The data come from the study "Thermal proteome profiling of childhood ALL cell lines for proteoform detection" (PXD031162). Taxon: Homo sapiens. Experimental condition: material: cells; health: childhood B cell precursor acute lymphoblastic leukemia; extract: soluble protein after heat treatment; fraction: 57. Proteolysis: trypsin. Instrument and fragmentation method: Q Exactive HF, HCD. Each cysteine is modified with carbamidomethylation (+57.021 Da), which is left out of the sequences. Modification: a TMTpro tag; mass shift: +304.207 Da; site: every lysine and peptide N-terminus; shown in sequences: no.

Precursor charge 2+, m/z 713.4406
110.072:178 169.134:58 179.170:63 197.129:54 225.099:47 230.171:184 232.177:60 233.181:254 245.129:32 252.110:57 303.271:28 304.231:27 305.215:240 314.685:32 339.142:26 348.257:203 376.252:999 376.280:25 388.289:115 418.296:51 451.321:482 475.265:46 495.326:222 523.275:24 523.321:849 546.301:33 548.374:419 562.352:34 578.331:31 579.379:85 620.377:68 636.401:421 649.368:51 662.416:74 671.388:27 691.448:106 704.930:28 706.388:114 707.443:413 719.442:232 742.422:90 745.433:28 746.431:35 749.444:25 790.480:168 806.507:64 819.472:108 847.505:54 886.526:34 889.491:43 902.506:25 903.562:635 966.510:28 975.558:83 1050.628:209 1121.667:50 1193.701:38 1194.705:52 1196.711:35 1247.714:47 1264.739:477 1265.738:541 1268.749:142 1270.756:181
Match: AFPVAGQK
ID confidence: 99%
Modified residues: only the fixed ones; Chemical formula: C54[13C]14H110N12[15N]4O16; Monoisotopic mass: 1424.8637 Da; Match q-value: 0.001; Order taken from the database: none
Peaks accounted for: 451.32 is y1, 579.38 is y2, 636.40 is y3, 707.44 is y4, 806.51 is y5, 903.56 is y6, 1050.63 is y7, 376.25 is b1, 523.32 is b2, 620.38 is b3, 719.44 is b4, 790.48 is b5, 847.51 is b6, 975.56 is b7, 562.35 is y2-NH3, 886.53 is y6-NH3, 348.26 is a1, 495.33 is a2, 691.45 is a4, 704.93 is parent-NH3++, 169.13 is internal PV-CO, 197.13 is internal PV, 245.13 is internal FP, 305.22 is intact tag